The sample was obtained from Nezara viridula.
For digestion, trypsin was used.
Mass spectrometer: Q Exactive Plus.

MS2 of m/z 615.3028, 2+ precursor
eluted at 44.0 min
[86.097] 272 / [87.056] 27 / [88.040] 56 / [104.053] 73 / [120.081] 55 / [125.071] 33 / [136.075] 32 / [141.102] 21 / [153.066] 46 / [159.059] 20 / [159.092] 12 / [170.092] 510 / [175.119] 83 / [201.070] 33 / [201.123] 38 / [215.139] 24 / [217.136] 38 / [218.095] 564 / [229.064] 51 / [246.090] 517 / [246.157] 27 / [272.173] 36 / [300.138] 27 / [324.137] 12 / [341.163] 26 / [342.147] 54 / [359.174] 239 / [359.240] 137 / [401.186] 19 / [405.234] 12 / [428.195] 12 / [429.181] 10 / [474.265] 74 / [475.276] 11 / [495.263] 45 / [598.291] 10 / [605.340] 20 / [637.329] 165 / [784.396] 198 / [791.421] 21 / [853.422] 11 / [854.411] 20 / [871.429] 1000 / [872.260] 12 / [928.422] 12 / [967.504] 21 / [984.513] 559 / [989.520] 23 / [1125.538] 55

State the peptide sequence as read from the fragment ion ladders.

The precursor is at m/z 615.3028, its charge is 2+, and its neutral mass is 1228.591 Da.

y ions read from the C-terminal end; the starting point is water plus a proton (19.018):
y1 175.119: +156.101 = R
y2 246.157: +71.038 = A
y3 359.240: +113.083 = L/I
y4 474.265: +115.025 = D
y5 637.329: +163.064 = Y
y6 784.396: +147.067 = F
y7 871.429: +87.033 = S
y8 984.513: +113.084 = L/I
What remains between the final y ion and the whole peptide (MH+)? 245.09 = a mass that would fit M + N

With a proton (1.007) as the starting point, the b ladder from the N-terminus reads:
b2 246.090: +245.083 = a mass that would fit M + N
b3 359.174: +113.084 = L/I

Sequence with mass gaps: (245.083 Da)LSFYDLAR. L stands for leucine or isoleucine, which have the same mass.

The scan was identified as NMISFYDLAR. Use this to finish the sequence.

245.083 = NM (calculated 245.083)
Calculated mass 1228.591 Da; observed 1228.591 Da.

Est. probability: 0.99
Marked peaks:
mz,ion
86.097,immonium L/I
87.056,a1
88.040,immonium D
104.053,immonium M
120.081,immonium F
136.075,immonium Y
175.119,y1
201.123,IS internal
218.095,a2
229.064,b2-NH3
246.090,b2
246.157,y2
341.163,b3-H2O
342.147,b3-NH3
359.174,b3
359.240,y3
428.195,b4-H2O
429.181,b4-NH3
474.265,y4
637.329,y5
784.396,y6
853.422,y7-H2O
871.429,y7
984.513,y8